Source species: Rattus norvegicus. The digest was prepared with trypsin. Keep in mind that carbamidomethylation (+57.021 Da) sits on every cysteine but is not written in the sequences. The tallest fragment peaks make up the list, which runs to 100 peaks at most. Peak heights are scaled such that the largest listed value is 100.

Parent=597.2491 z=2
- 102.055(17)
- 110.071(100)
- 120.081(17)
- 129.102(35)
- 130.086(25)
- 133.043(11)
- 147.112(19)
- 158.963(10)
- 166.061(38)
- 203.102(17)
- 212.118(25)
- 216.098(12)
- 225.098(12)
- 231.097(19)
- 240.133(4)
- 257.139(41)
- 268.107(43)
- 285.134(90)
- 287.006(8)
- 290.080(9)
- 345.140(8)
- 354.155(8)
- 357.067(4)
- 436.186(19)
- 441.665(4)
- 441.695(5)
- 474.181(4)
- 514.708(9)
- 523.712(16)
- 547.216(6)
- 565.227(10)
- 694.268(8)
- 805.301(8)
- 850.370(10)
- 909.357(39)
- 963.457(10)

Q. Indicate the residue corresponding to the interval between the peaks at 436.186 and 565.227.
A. The match is glutamate (E): gap 129.041, residue mass 129.043.

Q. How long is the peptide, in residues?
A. 9 amino acid residues.

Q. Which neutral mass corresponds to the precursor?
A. Using (m/z − 1.00728) × 2, the mass is 1192.484 Da.

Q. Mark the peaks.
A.
147.11	y1 +K
436.19	y3 +CE
565.23	y4 +E
694.27	y5 +E
909.36	y7 +SQ
523.71	y8 2+ +H
285.13	b2 +FH
129.10	y1-H2O
130.09	y1-NH3
547.22	y4-H2O
805.30	y6-NH3
514.71	y8-H2O 2+
354.16	b3-H2O
257.14	a2
216.10	SQ internal
225.10	HS internal
290.08	EC internal
345.14	SQE internal
474.18	SQEE internal
102.06	immonium E
110.07	immonium H
120.08	immonium F
133.04	immonium C(cam)

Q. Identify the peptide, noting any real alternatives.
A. FHSQEECEK
Confidence: confident
Lower-ranked matches: none found

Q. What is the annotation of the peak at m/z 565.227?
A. Ion: y4. m/z: 565.227. Corresponds to the last 4 residues (ECEK), charge 1+.

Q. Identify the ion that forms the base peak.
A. The signal at m/z 110.071 corresponds to immonium H, namely the immonium ion of histidine.

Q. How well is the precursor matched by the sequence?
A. The mass error is +1.5 ppm, as the calculated m/z is 597.2482.